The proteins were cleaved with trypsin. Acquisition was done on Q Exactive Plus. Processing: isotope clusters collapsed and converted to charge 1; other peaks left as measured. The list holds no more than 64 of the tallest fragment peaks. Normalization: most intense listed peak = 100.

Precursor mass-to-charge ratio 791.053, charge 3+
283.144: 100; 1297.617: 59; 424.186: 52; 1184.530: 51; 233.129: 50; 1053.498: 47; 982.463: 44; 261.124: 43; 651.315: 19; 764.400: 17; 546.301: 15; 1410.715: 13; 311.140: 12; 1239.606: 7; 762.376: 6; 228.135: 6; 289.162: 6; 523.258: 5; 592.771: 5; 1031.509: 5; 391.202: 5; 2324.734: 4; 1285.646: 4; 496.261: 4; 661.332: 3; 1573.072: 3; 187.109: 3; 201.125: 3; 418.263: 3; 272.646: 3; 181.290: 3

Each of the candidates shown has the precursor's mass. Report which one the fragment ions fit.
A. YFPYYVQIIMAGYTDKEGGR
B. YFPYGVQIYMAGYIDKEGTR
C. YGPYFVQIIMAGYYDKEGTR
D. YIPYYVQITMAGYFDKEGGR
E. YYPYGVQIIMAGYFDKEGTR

Answer: A
Count the b and y ions that match: 11 for A, 1 for B, 0 for C, 3 for D and 1 for E.

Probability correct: 99%
Ion assignments:
int VQ 228.135
int PY-CO 233.129
int PY 261.124
a2 283.144
y3 289.162
b2 311.140
int PYY 424.186
int PYYV 523.258
y5 546.301
y11^2 592.771
int PYYVQ 651.315
y6 661.332
y7 762.376
int PYYVQI 764.400
y9 982.463
y10 1053.498
y11 1184.530
y12 1297.617
y13 1410.715